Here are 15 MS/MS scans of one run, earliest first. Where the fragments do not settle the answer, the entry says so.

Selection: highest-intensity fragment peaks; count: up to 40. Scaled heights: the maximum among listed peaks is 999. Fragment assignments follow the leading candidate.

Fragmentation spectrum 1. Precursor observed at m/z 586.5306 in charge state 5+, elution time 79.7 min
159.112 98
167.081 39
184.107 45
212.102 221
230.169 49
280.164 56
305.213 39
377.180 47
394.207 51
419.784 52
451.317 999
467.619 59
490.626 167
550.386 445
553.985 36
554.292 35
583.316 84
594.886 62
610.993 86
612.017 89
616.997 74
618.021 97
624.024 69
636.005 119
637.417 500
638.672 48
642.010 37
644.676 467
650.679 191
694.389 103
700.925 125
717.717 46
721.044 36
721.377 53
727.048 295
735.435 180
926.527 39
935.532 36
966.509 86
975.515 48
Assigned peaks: 184.107 int(PN-CO) | 212.102 int(PN) | 305.213 intact tag | 419.784 b2++ | 451.317 y1 | 467.619 b7+++ | 550.386 y2 | 594.886 b5++ | 637.417 y3 | 700.925 b7++ | 727.048 b14+++ | 735.435 b8-H3PO4++ | 935.532 b12-H3PO4++ | 975.515 b12-H2O++
Ranking:
1. [+304.2071]-TK[+304.2071]PPRPDS[+79.9663]PTTTPNISVK[+304.2071] (0.90)
Residues whose order the peaks leave open: T1-K2, P3-R5, P6-D7, S8-N14

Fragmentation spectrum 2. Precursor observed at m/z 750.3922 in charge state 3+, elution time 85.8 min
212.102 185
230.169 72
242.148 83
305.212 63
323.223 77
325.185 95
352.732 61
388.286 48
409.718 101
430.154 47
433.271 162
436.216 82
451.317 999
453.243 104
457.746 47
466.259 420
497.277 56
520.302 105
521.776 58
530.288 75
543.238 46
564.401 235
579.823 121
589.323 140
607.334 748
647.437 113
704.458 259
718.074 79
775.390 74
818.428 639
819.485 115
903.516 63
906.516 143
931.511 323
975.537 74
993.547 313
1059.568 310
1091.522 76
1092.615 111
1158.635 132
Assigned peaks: 212.102 int(PN) | 242.148 int(LQ) | 305.212 intact tag | 325.185 int(PNL) | 352.732 y4-H3PO4++ | 433.271 b1 | 451.317 y1 | 453.243 int(PNLQ) | 497.277 y7-H3PO4++ | 520.302 b2 | 564.401 y2 | 589.323 b3-H2O | 607.334 b3 | 647.437 y3-H3PO4 | 704.458 y4-H3PO4 | 818.428 b5 | 819.485 y5-H3PO4 | 903.516 a6 | 906.516 y6-H3PO4 | 931.511 b6 | 993.547 y7-H3PO4 | 1059.568 b7 | 1091.522 y7 | 1092.615 y8-H3PO4 | 1158.635 b8
Ranking:
1. [+304.2071]-QSSPNLQVSSDGT[+79.9663]LK[+304.2071] (0.98)
Residues whose order the peaks leave open: P4-N5, S9-T13

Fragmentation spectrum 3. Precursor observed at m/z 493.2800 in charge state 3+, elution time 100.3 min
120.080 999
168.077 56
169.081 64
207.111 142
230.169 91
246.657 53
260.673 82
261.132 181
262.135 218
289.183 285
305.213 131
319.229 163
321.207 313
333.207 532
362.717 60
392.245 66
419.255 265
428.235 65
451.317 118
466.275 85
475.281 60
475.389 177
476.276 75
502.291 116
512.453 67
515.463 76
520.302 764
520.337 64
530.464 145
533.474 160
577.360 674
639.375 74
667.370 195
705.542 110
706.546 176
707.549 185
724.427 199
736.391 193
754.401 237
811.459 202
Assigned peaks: 120.080 immonium F | 260.673 y2++ | 289.183 y3++ | 305.213 intact tag | 362.717 y4++ | 419.255 b1 | 451.317 y1 | 502.291 b2-H2O | 520.302 b2 | 520.337 y2 | 577.360 y3 | 639.375 a3 | 667.370 b3 | 724.427 y4 | 736.391 b4-H2O | 754.401 b4 | 811.459 y5
Ranking:
1. [+304.2071]-NTFSFGS[-18.0106]K[+304.2071] (0.90)
Residues whose order the peaks leave open: none

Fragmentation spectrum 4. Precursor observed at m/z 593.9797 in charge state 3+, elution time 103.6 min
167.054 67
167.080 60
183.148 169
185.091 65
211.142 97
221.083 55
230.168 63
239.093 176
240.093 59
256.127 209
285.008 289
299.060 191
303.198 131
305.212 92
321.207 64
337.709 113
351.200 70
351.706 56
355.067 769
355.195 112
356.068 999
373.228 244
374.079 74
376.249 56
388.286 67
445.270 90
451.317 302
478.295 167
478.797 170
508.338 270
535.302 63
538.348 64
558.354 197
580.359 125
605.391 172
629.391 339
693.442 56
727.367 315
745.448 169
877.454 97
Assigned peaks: 303.198 y3++ | 305.212 intact tag | 337.709 y4-H3PO4++ | 373.228 y5-H3PO4++ | 376.249 b1 | 445.270 b2-H3PO4 | 451.317 y1 | 478.295 y7-H3PO4++ | 478.797 y7-H3PO4++ isotope | 508.338 y2 | 558.354 b3-H3PO4 | 605.391 y3 | 629.391 b4-H3PO4 | 727.367 b4 | 745.448 y5-H3PO4
Ranking:
1. [+304.2071]-AS[+79.9663]LAPLAS[+79.9663]PGK[+304.2071] (0.98)
Residues whose order the peaks leave open: S2-A4, P5-S8

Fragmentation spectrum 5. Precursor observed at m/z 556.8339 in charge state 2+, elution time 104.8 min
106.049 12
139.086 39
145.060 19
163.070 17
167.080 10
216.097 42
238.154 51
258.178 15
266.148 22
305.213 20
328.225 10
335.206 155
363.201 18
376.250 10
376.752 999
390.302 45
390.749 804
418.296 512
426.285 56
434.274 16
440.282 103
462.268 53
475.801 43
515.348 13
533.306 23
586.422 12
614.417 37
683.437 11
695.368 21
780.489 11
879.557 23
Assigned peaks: 106.049 y1 | 145.060 y2-H2O | 163.070 y2 | 216.097 y3-H2O | 266.148 int(PVS[-18.0106]) | 305.213 intact tag | 363.201 int(PVS[-18.0106]P) | 390.302 a1 | 418.296 b1 | 462.268 int(PVS[-18.0106]PV) | 515.348 b2 | 533.306 int(PVS[-18.0106]PVA) | 586.422 a3 | 614.417 b3 | 683.437 b4 | 695.368 y8 | 780.489 b5 | 879.557 b6
Ranking:
1. [+304.2071]-LPVS[-18.0106]PVAGS (0.90)
Residues whose order the peaks leave open: none

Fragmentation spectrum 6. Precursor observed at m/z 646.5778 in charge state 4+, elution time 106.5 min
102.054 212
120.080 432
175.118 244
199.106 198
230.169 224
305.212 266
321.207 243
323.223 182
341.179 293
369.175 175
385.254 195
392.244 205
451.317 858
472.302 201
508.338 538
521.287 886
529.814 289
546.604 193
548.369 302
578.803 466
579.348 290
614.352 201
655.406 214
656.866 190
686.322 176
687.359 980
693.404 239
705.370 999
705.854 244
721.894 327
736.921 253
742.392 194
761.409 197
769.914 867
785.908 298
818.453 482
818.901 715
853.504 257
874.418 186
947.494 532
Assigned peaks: 102.054 immonium E | 120.080 immonium F | 199.106 int(PT) | 305.212 intact tag | 392.244 b1 | 451.317 y1 | 508.338 y2 | 521.287 b2 | 655.406 y3 | 656.866 y9-H3PO4++ | 687.359 b4-H2O | 705.370 b4 | 705.854 y9++ | 769.914 y11-H3PO4++ | 818.453 b5 | 818.901 y11++ | 853.504 y5 | 874.418 y12-H2O++ | 947.494 b6
Ranking:
1. [+304.2071]-SEPSLEPESFRS[+79.9663]PTFGK[+304.2071] (0.85)
2. [+304.2071]-SEPSLEPES[+79.9663]FRSPTFGK[+304.2071] (0.10)
These differ only in where the modification sits.
Residues whose order the peaks leave open: P3-S4, P7-E8, S9-S12, P13-T14

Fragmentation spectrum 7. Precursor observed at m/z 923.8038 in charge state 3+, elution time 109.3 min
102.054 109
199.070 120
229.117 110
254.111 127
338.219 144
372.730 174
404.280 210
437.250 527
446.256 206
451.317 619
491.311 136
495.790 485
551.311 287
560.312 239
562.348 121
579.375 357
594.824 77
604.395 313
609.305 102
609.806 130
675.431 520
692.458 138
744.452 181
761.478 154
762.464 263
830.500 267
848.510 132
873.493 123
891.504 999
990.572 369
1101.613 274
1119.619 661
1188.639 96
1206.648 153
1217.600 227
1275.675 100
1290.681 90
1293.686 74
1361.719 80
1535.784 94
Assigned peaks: 102.054 immonium E | 229.117 int(EV) | 338.219 y3-NH3++ | 404.280 b1 | 451.317 y1 | 491.311 b2 | 560.312 y8-H3PO4++ | 562.348 y2-NH3 | 579.375 y2 | 604.395 b3 | 609.305 y8++ | 609.806 y8++ isotope | 675.431 b4 | 692.458 y3 | 744.452 b5-H2O | 761.478 y4-H3PO4 | 762.464 b5 | 848.510 y5-H3PO4 | 873.493 b6-H2O | 891.504 b6 | 990.572 b7 | 1101.613 b8-H2O | 1119.619 b8 | 1188.639 b9-H2O | 1206.648 b9 | 1217.600 y8 | 1293.686 y10-H3PO4
Ranking:
1. [+304.2071]-VSIASEVESTASSPSSSS[+79.9663]LQK[+304.2071] (0.90)
2. [+304.2071]-VSIASEVESTASSPSSS[+79.9663]SLQK[+304.2071] (0.05)
These differ only in where the modification sits.
Residues whose order the peaks leave open: T10-S13, P14-S18

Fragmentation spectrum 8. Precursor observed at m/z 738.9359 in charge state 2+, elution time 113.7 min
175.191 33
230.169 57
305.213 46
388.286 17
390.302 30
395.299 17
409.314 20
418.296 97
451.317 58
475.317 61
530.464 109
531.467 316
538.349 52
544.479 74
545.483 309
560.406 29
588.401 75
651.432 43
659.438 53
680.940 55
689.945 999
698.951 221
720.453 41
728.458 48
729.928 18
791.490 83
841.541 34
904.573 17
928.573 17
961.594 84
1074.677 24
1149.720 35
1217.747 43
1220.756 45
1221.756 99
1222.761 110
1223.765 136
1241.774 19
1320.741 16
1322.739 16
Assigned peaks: 305.213 intact tag | 390.302 a1 | 418.296 b1 | 451.317 y1 | 475.317 b2 | 538.349 y2 | 560.406 a3 | 588.401 b3 | 651.432 y3 | 659.438 b4 | 689.945 precursor-H3PO4++ | 720.453 y4-H3PO4 | 728.458 b5-H3PO4 | 729.928 precursor-H2O++ | 791.490 y5-H3PO4 | 841.541 b6-H3PO4 | 904.573 y6-H3PO4 | 928.573 b7-H3PO4 | 961.594 y7-H3PO4
Ranking:
1. [+304.2071]-LGIAS[+79.9663]LSK[+304.2071] (0.99)
Residues whose order the peaks leave open: none

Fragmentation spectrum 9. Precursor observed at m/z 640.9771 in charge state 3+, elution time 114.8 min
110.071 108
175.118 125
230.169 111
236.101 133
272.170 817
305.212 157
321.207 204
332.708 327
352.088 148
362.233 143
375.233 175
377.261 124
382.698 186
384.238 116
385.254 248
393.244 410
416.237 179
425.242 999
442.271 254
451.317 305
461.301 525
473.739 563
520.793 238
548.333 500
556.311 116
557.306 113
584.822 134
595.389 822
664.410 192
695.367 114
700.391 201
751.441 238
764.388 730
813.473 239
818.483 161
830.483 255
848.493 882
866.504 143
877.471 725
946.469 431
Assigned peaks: 175.118 y1 | 272.170 y2 | 305.212 intact tag | 332.708 y6-H3PO4++ | 352.088 int(PSS[+79.9663]) | 362.233 b1 | 385.254 y3 | 461.301 b2 | 473.739 y8++ | 548.333 b3 | 595.389 y5 | 664.410 y6-H3PO4 | 695.367 b4 | 751.441 y7-H3PO4 | 764.388 b5-H3PO4 | 848.493 y8-H3PO4 | 877.471 b6-H3PO4 | 946.469 y8
Ranking:
1. [+304.2071]-GVSM[+15.9949]S[+79.9663]LPSS[+79.9663]PLLPR (0.98)
Residues whose order the peaks leave open: S5-L6, P7-S9, P10-L11

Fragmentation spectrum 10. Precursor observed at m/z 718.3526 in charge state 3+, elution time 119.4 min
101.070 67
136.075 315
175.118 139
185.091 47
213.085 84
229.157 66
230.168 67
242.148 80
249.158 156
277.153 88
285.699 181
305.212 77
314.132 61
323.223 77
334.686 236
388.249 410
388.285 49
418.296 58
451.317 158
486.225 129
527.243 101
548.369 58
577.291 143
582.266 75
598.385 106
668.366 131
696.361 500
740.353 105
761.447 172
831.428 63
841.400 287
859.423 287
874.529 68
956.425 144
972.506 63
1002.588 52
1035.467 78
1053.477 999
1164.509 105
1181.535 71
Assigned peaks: 101.070 immonium Q | 136.075 immonium Y | 175.118 y1 | 185.091 int(PD-CO) | 213.085 int(PD) | 242.148 int(LQ) | 249.158 int(IY-CO) | 277.153 int(IY) | 305.212 intact tag | 314.132 int(PDT) | 486.225 b1 | 527.243 y9++ | 577.291 y5 | 582.266 y10-H2O++ | 598.385 b3-H3PO4 | 668.366 a3 | 696.361 b3 | 740.353 y6 | 761.447 b4-H3PO4 | 831.428 a4 | 841.400 y7 | 859.423 b4 | 874.529 b5-H3PO4 | 956.425 y8 | 972.506 b5 | 1002.588 b6-H3PO4 | 1035.467 y9-H2O | 1053.477 y9 | 1164.509 y10-NH3 | 1181.535 y10
Ranking:
1. [+304.2071]-T[+79.9663]PIYLQPDTYSSLDR (0.99)
Residues whose order the peaks leave open: P2-I3, S11-D14

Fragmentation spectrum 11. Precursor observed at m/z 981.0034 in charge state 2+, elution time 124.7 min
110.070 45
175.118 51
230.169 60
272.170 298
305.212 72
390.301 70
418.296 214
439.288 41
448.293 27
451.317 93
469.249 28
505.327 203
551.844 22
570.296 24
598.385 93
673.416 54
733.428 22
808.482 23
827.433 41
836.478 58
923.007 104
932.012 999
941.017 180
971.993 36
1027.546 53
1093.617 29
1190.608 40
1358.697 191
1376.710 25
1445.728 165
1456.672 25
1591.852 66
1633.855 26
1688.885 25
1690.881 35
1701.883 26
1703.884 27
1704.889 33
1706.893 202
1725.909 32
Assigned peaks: 175.118 y1 | 272.170 y2 | 305.212 intact tag | 390.301 a1 | 418.296 b1 | 469.249 y5-H3PO4 | 505.327 b2 | 570.296 y6-H3PO4 | 673.416 b4 | 808.482 a5 | 827.433 y9-H3PO4 | 836.478 b5 | 932.012 precursor-H3PO4++ | 971.993 precursor-H2O++ | 1027.546 y11-H3PO4 | 1093.617 b8 | 1190.608 y12-H3PO4 | 1358.697 y14-H3PO4 | 1445.728 y15-H3PO4 | 1456.672 y14 | 1591.852 b14-H3PO4
Ranking:
1. [+304.2071]-LSPAYSLGSLTGAS[+79.9663]PR (0.95)
Residues whose order the peaks leave open: P3-A4, S6-G8, S9-S14

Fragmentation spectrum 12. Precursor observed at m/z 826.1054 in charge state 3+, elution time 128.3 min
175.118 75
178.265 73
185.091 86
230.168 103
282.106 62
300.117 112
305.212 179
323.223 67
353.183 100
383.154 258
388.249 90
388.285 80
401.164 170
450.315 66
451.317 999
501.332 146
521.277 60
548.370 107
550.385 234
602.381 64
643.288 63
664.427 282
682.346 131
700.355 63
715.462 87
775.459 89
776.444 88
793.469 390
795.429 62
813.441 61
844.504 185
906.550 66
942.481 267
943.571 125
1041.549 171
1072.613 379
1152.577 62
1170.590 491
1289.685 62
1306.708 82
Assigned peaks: 185.091 int(PS) | 282.106 int(PSD-H2O) | 300.117 int(PSD) | 305.212 intact tag | 401.164 int(PSDT) | 451.317 y1 | 501.332 b2-H3PO4 | 550.385 y2 | 602.381 b3-H3PO4 | 643.288 int(PSDTIE) | 664.427 y3 | 682.346 b3-H2O | 700.355 b3 | 715.462 b4-H3PO4 | 775.459 y4-H2O | 776.444 y4-NH3 | 793.469 y4 | 795.429 b4-H2O | 813.441 b4 | 844.504 b5-H3PO4 | 906.550 y5 | 942.481 b5 | 943.571 b6-H3PO4 | 1041.549 b6 | 1072.613 b7-H3PO4 | 1152.577 b7-H2O | 1170.590 b7 | 1289.685 y9-NH3 | 1306.708 y9
Ranking:
1. [+304.2071]-T[+79.9663]ITLEVEPSDTIENVK[+304.2071] (0.99)
Residues whose order the peaks leave open: T1-T3, P8-T11

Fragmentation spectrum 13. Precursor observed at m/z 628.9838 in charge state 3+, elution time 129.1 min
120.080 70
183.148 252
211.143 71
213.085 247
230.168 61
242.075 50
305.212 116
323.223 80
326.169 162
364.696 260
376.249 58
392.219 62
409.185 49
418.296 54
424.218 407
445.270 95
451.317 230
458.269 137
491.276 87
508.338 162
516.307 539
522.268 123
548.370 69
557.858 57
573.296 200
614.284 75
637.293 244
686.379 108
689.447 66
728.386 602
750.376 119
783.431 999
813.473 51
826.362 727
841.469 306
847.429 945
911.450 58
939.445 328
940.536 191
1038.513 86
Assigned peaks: 183.148 int(PL-CO) | 211.143 int(PL) | 213.085 int(PD) | 305.212 intact tag | 326.169 int(PDL) | 376.249 b1 | 392.219 y7-CH4SO++ | 409.185 y3 | 424.218 y7++ | 445.270 b2-H3PO4 | 458.269 y4-CH4SO | 516.307 b3-H3PO4 | 522.268 y4 | 573.296 y5-CH4SO | 614.284 b3 | 637.293 y5 | 686.379 y6-CH4SO | 728.386 b5-H3PO4 | 750.376 y6 | 783.431 y7-CH4SO | 826.362 b5 | 841.469 b6-H3PO4 | 847.429 y7 | 911.450 a6 | 939.445 b6 | 940.536 b7-H3PO4 | 1038.513 b7
Ranking:
1. [+304.2071]-AS[+79.9663]APDLVPLDLSM[+15.9949]R (0.99)
Residues whose order the peaks leave open: S2-A3, P4-D5, S12-R14

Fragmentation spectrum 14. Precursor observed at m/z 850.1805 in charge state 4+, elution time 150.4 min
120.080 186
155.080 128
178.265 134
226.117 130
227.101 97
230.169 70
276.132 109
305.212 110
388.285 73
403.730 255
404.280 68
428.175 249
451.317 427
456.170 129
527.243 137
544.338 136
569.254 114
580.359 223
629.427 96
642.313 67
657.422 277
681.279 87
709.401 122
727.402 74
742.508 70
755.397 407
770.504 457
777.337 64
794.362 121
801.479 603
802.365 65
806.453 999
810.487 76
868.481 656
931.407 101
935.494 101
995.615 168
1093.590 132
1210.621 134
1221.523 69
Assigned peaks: 120.080 immonium F | 155.080 int(PG) | 226.117 int(PGA) | 227.101 int(EP) | 276.132 int(FQ) | 305.212 intact tag | 403.730 y4++ | 404.280 b1 | 428.175 int(PSNE) | 451.317 y1 | 456.170 int(PDNE) | 527.243 int(PSNEV) | 544.338 b3-H3PO4 | 569.254 int(PDNEL) | 580.359 y2 | 642.313 b3 | 657.422 b4-H3PO4 | 709.401 y3 | 727.402 a4 | 755.397 b4 | 770.504 b5-H3PO4 | 806.453 y4 | 868.481 b5 | 935.494 y5 | 995.615 b8-H3PO4 | 1093.590 b8 | 1210.621 y7
Ranking:
1. [+304.2071]-VS[+79.9663]AILPGAPDNELPSNEVFQEPEEK[+304.2071] (0.90)
Residues whose order the peaks leave open: S2-A3, P6-A8, P9-V18, F19-Q20

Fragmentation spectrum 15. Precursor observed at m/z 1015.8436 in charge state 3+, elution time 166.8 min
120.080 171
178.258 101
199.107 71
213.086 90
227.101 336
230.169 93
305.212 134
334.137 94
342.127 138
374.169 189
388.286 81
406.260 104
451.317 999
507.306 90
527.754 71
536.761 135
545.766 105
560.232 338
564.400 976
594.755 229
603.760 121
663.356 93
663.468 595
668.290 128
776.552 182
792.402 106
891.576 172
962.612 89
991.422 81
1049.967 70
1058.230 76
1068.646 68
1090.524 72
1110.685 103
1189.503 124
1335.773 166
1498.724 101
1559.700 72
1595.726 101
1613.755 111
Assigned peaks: 120.080 immonium F | 199.107 int(PE-CO) | 213.086 int(DP) | 227.101 int(PE) | 305.212 intact tag | 334.137 int(FAD) | 342.127 int(EDP) | 374.169 int(PEF) | 406.260 b1 | 451.317 y1 | 507.306 b2 | 560.232 int(PEFAD) | 564.400 y2 | 663.356 b4-H3PO4 | 663.468 y3 | 776.552 y4 | 792.402 b5-H3PO4 | 891.576 y5 | 962.612 y6 | 991.422 b6 | 1335.773 y9
Ranking:
1. [+304.2071]-TTSS[+79.9663]ETNTFLEDPEFADIVLK[+304.2071] (0.45)
2. [+304.2071]-TTS[+79.9663]SETNTFLEDPEFADIVLK[+304.2071] (0.45)
3. [+304.2071]-TTSSET[+79.9663]NTFLEDPEFADIVLK[+304.2071] (0.05)
These differ only in where the modification sits.

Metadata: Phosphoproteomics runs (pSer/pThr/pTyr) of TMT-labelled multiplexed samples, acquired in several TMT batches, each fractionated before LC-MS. Conditions of this sample: fraction: 7. Protein digestion was performed with trypsin. Fragmentation type: HCD.